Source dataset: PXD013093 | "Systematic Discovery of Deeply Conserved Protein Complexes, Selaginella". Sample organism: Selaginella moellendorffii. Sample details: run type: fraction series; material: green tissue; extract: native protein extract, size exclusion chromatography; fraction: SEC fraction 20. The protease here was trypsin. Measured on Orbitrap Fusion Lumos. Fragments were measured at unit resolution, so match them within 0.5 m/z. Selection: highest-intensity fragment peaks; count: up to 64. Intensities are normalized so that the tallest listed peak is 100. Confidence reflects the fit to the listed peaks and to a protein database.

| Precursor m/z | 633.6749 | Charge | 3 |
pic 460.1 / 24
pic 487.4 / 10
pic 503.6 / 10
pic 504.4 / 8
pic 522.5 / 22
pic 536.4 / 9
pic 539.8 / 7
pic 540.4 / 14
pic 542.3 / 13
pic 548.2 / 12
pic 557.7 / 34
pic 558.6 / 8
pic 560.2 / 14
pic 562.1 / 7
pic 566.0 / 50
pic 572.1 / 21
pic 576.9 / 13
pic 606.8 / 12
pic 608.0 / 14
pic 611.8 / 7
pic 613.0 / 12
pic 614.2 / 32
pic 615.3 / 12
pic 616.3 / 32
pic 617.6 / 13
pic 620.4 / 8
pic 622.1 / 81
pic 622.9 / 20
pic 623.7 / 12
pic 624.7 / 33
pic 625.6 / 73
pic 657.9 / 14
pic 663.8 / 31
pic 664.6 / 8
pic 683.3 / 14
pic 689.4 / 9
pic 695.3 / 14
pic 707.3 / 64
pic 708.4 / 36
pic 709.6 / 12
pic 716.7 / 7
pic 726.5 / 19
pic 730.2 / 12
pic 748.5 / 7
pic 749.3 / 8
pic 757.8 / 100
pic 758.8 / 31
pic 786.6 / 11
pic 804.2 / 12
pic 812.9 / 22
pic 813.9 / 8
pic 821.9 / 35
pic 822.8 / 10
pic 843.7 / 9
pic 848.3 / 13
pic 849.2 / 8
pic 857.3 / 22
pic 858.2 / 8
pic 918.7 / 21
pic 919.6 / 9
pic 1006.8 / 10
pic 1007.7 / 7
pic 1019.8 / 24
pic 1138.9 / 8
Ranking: {"DAAQTSVLPLPHM[Oxidation]YVIK": "95%"}
PTMs: oxidation on M13 | Formula: C86H139N21O25S | Theoretical neutral mass: 1897.9972 Da | Precursor error: +3.0 ppm | Bond coverage: 9 of 16 | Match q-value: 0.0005 | Observed mass: 1898.003 Da
Explained peaks: {"757.8": "y13 2+", "707.3": "y12 2+", "821.9": "y14 2+", "557.7": "y9 2+", "616.3": "b12 2+", "614.2": "y10 2+", "663.8": "y11 2+", "857.3": "y15 2+", "522.5": "y4", "487.4": "b5", "689.4": "b13 2+", "748.5": "y13-H2O 2+"}